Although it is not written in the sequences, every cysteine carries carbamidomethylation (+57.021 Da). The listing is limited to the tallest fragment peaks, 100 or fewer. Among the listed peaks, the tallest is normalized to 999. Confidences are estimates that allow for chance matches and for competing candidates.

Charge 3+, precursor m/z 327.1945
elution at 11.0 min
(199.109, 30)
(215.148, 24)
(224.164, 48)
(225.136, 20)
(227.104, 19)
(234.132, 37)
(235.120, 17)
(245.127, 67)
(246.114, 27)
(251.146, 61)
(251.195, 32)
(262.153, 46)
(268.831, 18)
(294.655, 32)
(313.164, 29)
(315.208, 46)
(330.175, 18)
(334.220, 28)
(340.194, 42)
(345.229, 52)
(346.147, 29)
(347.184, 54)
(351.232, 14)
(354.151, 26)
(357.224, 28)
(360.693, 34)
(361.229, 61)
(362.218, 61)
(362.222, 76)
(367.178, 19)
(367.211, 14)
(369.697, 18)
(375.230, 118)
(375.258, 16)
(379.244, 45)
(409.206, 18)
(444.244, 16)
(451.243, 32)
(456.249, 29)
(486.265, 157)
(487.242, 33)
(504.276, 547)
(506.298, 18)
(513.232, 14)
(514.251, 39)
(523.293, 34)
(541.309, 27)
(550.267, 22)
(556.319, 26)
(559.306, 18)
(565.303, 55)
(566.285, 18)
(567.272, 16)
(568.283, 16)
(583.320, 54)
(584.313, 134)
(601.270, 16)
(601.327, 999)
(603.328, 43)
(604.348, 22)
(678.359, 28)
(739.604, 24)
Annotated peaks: 262.153 is y2 +SR; 375.230 is y3 +I; 504.276 is y4 +E; 601.327 is y5 +P; 369.697 is y6²⁺ +H; 379.244 is b3 +KLH; 357.224 is y3-H2O; 486.265 is y4-H2O; 583.320 is y5-H2O; 360.693 is y6-H2O²⁺; 361.229 is b3-H2O; 362.218 is b3-NH3; 227.104 is int PE; 235.120 is int HP
Peptide: KLHPEISR (99%)
Formula: C43H74N14O12 | Monoisotopic mass: 978.5611 Da | Bonds covered: 5 of 7 | Observed mass: 978.562 Da | Residues the ladder does not order: K1-L2, S7-R8

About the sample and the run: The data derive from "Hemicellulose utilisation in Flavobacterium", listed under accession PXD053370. The sample originates from Flavobacterium sp. F52. Whole-cell proteomics of Flavobacterium strains grown on xyloglucan versus glucose as sole carbon source to identify the machinery for xyloglucan utilisation. Triplicate cultures were compared by label-free quantification, revealing an induced polysaccharide utilisation locus (XyGUL). Recorded for this sample: strain: DSM2064 (UW101); material: whole cells; medium: minimal A medium with xyloglucan. The peptides come from proteins digested with trypsin. The spectra were recorded on Orbitrap Fusion.